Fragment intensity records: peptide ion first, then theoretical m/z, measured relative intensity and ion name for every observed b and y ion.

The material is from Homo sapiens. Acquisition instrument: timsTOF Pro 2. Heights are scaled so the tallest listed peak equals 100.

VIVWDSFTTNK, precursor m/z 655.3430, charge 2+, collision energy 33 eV
213.160 40 b2
312.228 34 b3
362.203 28 y3
463.251 23 y4
498.307 25 b4
610.320 24 y5
613.334 10 b5
697.352 29 y6
700.366 22 b6
812.378 54 y7
847.435 20 b7
998.458 100 y8
1097.526 74 y9
1210.610 10 y10

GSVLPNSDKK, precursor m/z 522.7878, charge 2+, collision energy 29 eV
244.129 8 b3
275.208 10 y2
357.213 9 b4
477.267 9 y4
591.310 9 y5
655.341 6 b7
688.362 100 y6
801.446 25 y7
900.515 1 y8

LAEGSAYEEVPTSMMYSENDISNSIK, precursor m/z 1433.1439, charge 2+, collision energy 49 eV
529.262 59 b6
661.388 51 y6
692.325 29 b7
890.458 100 y8
950.410 27 b9
1049.479 34 b10
1465.651 24 b14

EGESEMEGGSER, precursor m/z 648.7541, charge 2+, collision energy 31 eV
304.162 38 y2
316.114 24 b3
391.194 39 y3
403.146 40 b4
448.215 23 y4
505.237 90 y5
532.189 36 b5
634.279 100 y6
663.229 21 b6
765.320 83 y7
792.272 14 b7
894.362 23 y8
981.394 33 y9
993.347 20 b10
1110.437 25 y10
1122.389 20 b11
1167.458 7 y11

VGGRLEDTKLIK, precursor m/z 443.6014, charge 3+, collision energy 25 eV
260.197 6 y2
301.715 11 y5++
306.677 5 b6++
359.229 7 y6++
373.281 9 y3
423.750 6 y7++
478.762 6 b9++
483.304 1 b5
501.376 6 y4
535.304 12 b10++
558.343 7 y9++
586.854 22 y10++
591.846 9 b11++
602.424 6 y5
612.346 6 b6
615.364 100 y11++
717.451 5 y6
727.373 17 b7
828.421 17 b8
846.493 4 y7
959.577 4 y8

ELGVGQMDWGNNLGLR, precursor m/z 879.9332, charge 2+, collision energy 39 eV
300.155 44 b3
345.224 45 y3
399.224 99 b4
456.245 23 b5
458.309 48 y4
572.352 32 y5
584.304 34 b6
686.394 21 y6
715.344 34 b7
743.416 45 y7
830.371 30 b8
929.495 57 y8
1016.451 39 b9
1044.522 100 y9
1073.472 29 b10
1175.563 69 y10
1303.621 30 y11
1360.643 30 y12
1414.642 17 b13
1516.733 29 y14